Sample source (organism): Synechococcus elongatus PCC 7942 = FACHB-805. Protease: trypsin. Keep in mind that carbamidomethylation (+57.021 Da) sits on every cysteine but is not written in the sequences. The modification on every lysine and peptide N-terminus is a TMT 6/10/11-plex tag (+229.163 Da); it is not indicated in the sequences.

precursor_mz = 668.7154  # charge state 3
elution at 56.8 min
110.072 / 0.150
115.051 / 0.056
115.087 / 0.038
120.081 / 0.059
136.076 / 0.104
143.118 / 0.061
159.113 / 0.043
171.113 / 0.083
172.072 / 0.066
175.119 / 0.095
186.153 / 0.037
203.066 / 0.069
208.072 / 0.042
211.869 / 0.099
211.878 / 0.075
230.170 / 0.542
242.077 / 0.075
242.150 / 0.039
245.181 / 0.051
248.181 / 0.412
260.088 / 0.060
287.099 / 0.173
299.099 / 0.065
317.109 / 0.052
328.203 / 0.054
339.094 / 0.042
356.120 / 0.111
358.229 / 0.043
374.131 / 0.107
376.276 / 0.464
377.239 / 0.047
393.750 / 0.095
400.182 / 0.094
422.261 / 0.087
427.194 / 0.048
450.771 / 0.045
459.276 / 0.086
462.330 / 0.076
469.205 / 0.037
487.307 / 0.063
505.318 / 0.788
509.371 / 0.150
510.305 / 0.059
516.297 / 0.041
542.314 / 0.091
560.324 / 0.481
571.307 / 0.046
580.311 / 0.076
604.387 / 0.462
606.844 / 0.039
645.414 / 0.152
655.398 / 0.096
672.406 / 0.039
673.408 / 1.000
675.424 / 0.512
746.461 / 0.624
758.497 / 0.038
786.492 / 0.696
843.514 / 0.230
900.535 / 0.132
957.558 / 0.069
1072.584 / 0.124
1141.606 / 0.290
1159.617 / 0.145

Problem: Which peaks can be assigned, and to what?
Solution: 115.05 GG internal, 143.12 IG-CO internal, 171.11 IG internal, 172.07 GGG internal, 203.07 DS internal, 230.17 whole tag, 242.08 GDS-H2O internal, 242.15 VAA internal, 260.09 GDS internal, 287.10 GGGD internal, 317.11 GGDS internal, 358.23 b2, 376.28 y1, 459.28 b3, 487.31 y2-H2O, 505.32 y2, 542.31 b4-H2O, 560.32 b4, 604.39 y3, 645.41 a5, 655.40 b5-H2O, 673.41 b5, 675.42 y4, 746.46 y5, 758.50 a6, 786.49 b6, 843.51 b7, 900.54 b8, 957.56 b9, 1072.58 b10, 1141.61 b11-H2O, 1159.62 b11

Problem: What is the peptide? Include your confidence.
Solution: GATTIIGGGDSVAAVEK - 0.99

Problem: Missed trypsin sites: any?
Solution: It has none.

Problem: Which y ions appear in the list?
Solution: y1, y2, y3, y4 and y5.

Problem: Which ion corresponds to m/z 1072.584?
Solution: At m/z 1072.584 the ion is b10, which denotes the first 10 residues (GATTIIGGGD), charge 1+.

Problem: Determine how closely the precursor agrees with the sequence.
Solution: Calculated m/z 668.7174 implies an error of -3.0 ppm.